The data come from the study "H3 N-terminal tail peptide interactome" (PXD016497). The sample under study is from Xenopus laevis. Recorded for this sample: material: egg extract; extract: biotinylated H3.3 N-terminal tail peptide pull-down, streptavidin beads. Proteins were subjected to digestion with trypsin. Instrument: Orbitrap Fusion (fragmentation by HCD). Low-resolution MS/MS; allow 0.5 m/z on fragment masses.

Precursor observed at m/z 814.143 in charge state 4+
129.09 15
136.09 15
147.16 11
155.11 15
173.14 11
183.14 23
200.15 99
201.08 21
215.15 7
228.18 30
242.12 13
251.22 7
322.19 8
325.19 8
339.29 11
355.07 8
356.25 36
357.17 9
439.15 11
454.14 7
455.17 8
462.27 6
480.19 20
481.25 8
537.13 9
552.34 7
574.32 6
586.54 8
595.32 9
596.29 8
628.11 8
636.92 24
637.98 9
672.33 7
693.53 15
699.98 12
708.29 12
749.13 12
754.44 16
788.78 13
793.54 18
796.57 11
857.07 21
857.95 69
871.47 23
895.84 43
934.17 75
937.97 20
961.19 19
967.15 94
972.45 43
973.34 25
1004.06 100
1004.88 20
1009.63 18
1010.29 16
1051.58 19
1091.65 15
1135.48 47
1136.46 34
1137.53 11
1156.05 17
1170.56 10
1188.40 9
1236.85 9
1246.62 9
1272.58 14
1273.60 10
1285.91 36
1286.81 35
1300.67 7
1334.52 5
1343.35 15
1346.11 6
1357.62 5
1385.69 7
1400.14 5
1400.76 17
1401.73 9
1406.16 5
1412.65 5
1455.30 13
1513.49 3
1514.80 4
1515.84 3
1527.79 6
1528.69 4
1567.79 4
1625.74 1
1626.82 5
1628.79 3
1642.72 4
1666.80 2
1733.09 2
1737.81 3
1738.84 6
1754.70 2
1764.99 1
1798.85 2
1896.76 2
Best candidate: NLQVDNPYEINRAPDELHYTYLDTFGR
How sure: 99%
Runners-up: none found
Modified residues: none
Calculated mass: 3252.5476 Da
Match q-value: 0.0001
From protein: Dolichyl-diphosphooligosaccharide--protein glycosyltransferase subunit 1 (rpn1.L, Q7ZXV2)
Protein's organism: Xenopus laevis
Order taken from the database: N1-L2, P7-Y8, E9-N11, R12-A13, P14-D15, T24-R27
Explained peaks: 136.09 = Y immonium | 200.15 = a2 | 215.15 = y2-NH3 | 228.18 = b2 | 356.25 = b3 | 357.17 = b3 iso1 | 455.17 = b4 | 462.27 = y4-H2O | 480.19 = y4 | 481.25 = y4 iso1 | 552.34 = b5-H2O | 595.32 = y5 | 636.92 = y10++ | 693.53 = y11++ | 708.29 = y6 | 871.47 = y7 | 895.84 = y22+++ | 934.17 = y23+++ | 967.15 = y24+++ | 972.45 = y8 | 973.34 = y8 iso1 | 1009.63 = y25+++ | 1135.48 = y9 | 1136.46 = y9 iso1 | 1156.05 = y19++ | 1272.58 = y10 | 1285.91 = y21++ | 1300.67 = b11 | 1385.69 = y11 | 1400.14 = y23++ | 1514.80 = y12 | 1515.84 = y12 iso1 | 1527.79 = b13 | 1528.69 = b13 iso1